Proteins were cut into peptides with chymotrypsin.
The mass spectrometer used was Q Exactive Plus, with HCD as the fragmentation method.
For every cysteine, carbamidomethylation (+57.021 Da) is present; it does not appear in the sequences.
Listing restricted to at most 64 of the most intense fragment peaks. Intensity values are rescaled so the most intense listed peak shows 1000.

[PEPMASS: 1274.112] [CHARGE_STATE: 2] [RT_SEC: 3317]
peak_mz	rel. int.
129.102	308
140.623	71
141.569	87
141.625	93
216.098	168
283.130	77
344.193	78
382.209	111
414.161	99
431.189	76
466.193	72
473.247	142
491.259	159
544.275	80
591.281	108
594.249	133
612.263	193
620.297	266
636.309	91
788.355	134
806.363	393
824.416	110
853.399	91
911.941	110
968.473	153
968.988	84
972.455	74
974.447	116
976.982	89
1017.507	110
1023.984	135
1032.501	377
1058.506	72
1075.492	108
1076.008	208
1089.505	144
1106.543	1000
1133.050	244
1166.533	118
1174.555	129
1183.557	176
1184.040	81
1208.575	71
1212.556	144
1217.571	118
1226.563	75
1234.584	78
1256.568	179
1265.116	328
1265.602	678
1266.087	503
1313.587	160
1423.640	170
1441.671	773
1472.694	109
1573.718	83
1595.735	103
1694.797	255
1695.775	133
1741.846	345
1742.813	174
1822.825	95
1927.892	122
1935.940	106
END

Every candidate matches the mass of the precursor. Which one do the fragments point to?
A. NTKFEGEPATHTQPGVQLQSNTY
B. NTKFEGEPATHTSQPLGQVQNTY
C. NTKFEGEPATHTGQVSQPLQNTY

A
Matching b and y ions: 27 for A, 17 for B and 17 for C.

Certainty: very strong, 99%
Fragment ions:
y10 1106.543
b13 1441.671
parent-17(2+) 1265.602
b7 806.363
b19(2+) 1032.501
y16 1741.846
parent-18(2+) 1265.116
b5 620.297
b16 1694.797
b21(2+) 1133.050
b20(2+) 1076.008
y5 612.263
b22(2+) 1183.557
b13-18 1423.640
b2 216.098
b12 1313.587
b4 491.259
b18(2+) 968.473
y10-17 1089.505
b11 1212.556
b4-18 473.247
b19-17(2+) 1023.984
b7-18 788.355
y5-18 594.249
b22-18(2+) 1174.555
y18 1927.892
y11-17 1217.571
y21(2+) 1166.533
b9 974.447
int QPGV 382.209
b17(2+) 911.941
y13 1472.694
b10 1075.492
b18 1935.940
b15 1595.735
b17 1822.825
y7 853.399
int PATHTQ 636.309
y14 1573.718
b3 344.193
y11 1234.584
y2 283.130
y4-18 466.193
y22-17(2+) 1208.575